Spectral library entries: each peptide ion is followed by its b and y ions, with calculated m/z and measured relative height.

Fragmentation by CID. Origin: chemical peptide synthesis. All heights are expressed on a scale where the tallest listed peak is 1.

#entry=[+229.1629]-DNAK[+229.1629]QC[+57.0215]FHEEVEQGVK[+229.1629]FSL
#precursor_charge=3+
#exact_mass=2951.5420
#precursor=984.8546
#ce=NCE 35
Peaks
345.1971=0.100 b1
444.2712=0.030 b4++
459.2401=0.030 b2
508.3005=0.070 b5++
530.2772=0.030 b3
588.3158=0.100 b6++
661.8500=0.200 b7++
723.4603=0.270 y4
730.3795=0.470 b8++
747.4061=0.010 y11++
794.9008=0.560 b9++
815.9355=0.100 y12++
822.5287=0.100 y5
859.4221=1.000 b10++
879.5501=0.350 y6
887.5351=0.070 b4
889.4697=0.050 y13++
908.9562=0.520 b11++
969.4850=0.020 y14++
973.4775=0.240 b12++
1007.6087=0.200 y7
1015.5937=0.070 b5
1037.5068=0.380 b13++
1066.0176=0.220 b14++
1115.5518=0.210 b15++
1136.6512=0.300 y8
1175.6243=0.030 b6
1212.1433=0.020 y16++
1235.7197=0.170 y9
1247.6619=0.010 y17++
1294.1808=0.030 b16++
1304.6833=0.200 y18++
1322.6927=0.070 b7
1364.7623=0.160 y10
1367.7150=0.030 b17++
1459.7516=0.020 b8
1493.8049=0.100 y11
1588.7942=0.010 b9
1630.8638=0.040 y12

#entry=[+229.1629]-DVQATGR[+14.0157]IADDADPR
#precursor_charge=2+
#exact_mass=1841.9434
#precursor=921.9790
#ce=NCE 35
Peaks
272.1717=0.270 y2
345.1971=0.040 b1
444.2656=0.020 b2
458.2358=0.040 y4
572.3242=0.030 b3
573.2627=0.070 y5
578.3378=0.010 b9++
636.3206=0.050 y12++
643.3613=0.020 b4
688.2897=0.010 y6
693.3647=0.030 b11++
700.3499=0.010 y13++
744.4089=0.040 b5
749.8840=0.080 y14++
786.3968=0.050 b13++
801.4304=0.060 b6
834.9232=0.040 b14++
872.4108=0.080 y8
1042.5276=0.040 y9
1084.6312=0.010 b8
1099.5491=0.020 y10
1155.6683=0.020 b9
1270.6953=0.190 b10
1271.6339=0.070 y12
1385.7222=0.110 b11
1498.7609=0.080 y14
1571.7863=1.000 b13

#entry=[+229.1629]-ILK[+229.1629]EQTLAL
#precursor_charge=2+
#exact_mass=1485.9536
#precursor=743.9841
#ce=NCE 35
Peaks
343.2543=0.040 b1
456.3383=0.030 b2
471.8231=0.080 b4++
535.8524=0.180 b5++
545.3293=0.010 y5
572.8606=0.070 y8++
586.3762=0.430 b6++
642.9182=0.830 b7++
678.4368=1.000 b8++
813.5963=0.020 b3
942.6389=0.040 b4
1031.6299=0.040 y7
1070.6974=0.020 b5
1144.7139=0.070 y8

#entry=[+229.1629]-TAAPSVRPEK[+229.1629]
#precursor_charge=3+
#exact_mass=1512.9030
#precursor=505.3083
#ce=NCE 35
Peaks
188.6415=0.030 y1++
301.6892=0.200 y3++
331.2179=0.100 b1
376.2757=0.360 y1
379.7397=0.030 y4++
402.2550=0.110 b2
429.2740=0.110 y5++
456.7769=0.910 b7++
472.7899=0.070 y6++
473.2921=0.460 b3
521.3163=0.220 y7++
556.8349=0.170 y8++
570.3448=0.190 b4
592.3535=0.260 y9++
602.3711=1.000 y3
657.3769=0.330 b5
756.4453=0.100 b6
758.4722=0.030 y4
912.5464=0.010 b7
1041.6254=0.020 y7

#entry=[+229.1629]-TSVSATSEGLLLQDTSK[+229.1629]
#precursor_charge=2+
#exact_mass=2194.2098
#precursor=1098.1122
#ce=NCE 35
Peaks
331.2179=0.032 b1
376.2757=0.161 y1
418.2499=0.140 b2
463.3078=0.118 y2
517.3184=0.215 b3
564.3555=0.817 y3
604.3503=0.204 b4
675.3875=0.333 b5
679.3824=0.387 y4
776.4351=0.269 b6
796.4407=0.032 y13++
807.4410=0.419 y5
863.4672=0.183 b7
920.5250=0.720 y6
933.0069=0.043 y16++
992.5098=0.559 b8
1033.6091=1.000 y7
1049.5312=0.323 b9
1146.6931=0.129 y8
1162.6154=0.613 b10
1203.7146=0.828 y9
1275.6993=0.807 b11
1332.7572=0.258 y10
1388.7834=0.419 b12
1419.7892=0.505 y11
1516.8420=0.237 b13
1520.8369=0.419 y12
1591.8740=0.215 y13
1631.8689=0.893 b14
1678.9060=0.387 y14
1732.9166=0.054 b15
1777.9745=0.075 y15
1819.9486=0.108 b16
1865.0065=0.151 y16

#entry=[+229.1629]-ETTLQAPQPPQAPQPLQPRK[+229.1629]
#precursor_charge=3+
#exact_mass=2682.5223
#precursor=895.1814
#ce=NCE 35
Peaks
359.2128=0.020 b1
376.2757=0.030 y1
460.2605=0.020 b2
484.3161=0.030 y6++
561.3082=0.050 b3
596.8718=0.110 y8++
629.4296=0.050 y3
632.3904=0.050 y9++
674.3922=0.070 b4
696.4197=0.040 y10++
744.9460=0.080 y11++
757.4882=0.060 y4
793.4724=1.000 y12++
802.4508=0.220 b5
857.5017=0.020 y13++
870.5723=0.010 y5
873.4879=0.380 b6
906.0281=0.050 y14++
941.5466=0.100 y15++
967.6250=0.090 y6
970.5406=0.010 b7
1005.5759=0.030 y16++
1062.1179=0.020 y17++
1098.5992=0.290 b8
1112.6418=0.020 y18++
1154.6342=0.020 b19++
1163.1656=0.020 y19++
1192.7363=0.210 y8
1263.7734=0.110 y9
1420.7633=0.010 b11
1488.8848=0.040 y11
1491.8004=0.020 b12
1585.9376=0.040 y12

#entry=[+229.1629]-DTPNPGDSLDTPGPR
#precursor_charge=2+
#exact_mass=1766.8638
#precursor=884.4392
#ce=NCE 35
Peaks
329.1932=0.020 y3
345.1971=0.150 b1
426.2459=0.080 y4
446.2448=0.160 b2
527.2936=1.000 y5
613.2940=0.020 y12++
642.3206=0.030 y6
657.3405=0.220 b4
712.3442=0.010 y14++
754.3933=0.010 b5
755.4046=0.020 y7
811.4147=0.020 b6
842.4366=0.610 y8
926.4417=0.620 b7
957.4636=0.020 y9
1013.4737=0.020 b8
1014.4850=0.030 y10
1111.5378=0.200 y11
1126.5577=0.030 b9
1225.5808=0.030 y12
1241.5847=0.960 b10
1322.6335=0.290 y13
1342.6324=0.070 b11
1423.6812=0.140 y14
1496.7067=0.010 b13
1593.7594=0.020 b14

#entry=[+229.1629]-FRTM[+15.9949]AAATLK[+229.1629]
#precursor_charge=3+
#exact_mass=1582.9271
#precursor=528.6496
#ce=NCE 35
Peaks
376.2757=1.000 y1
489.3598=1.000 y2
590.4075=1.000 y3
661.4446=0.500 y4

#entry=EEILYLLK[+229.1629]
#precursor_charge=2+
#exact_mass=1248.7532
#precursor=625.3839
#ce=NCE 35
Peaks
259.0925=0.050 b2
372.1765=0.120 b3
376.2757=1.000 y1
439.7993=0.030 y5++
485.2606=0.130 b4
489.3598=0.850 y2
496.3413=0.060 y6++
560.8626=0.030 y7++
602.4438=0.690 y3
648.3239=0.200 b5
761.4080=0.440 b6
765.5072=0.410 y4
874.4921=0.480 b7
878.5912=0.130 y5
991.6753=0.040 y6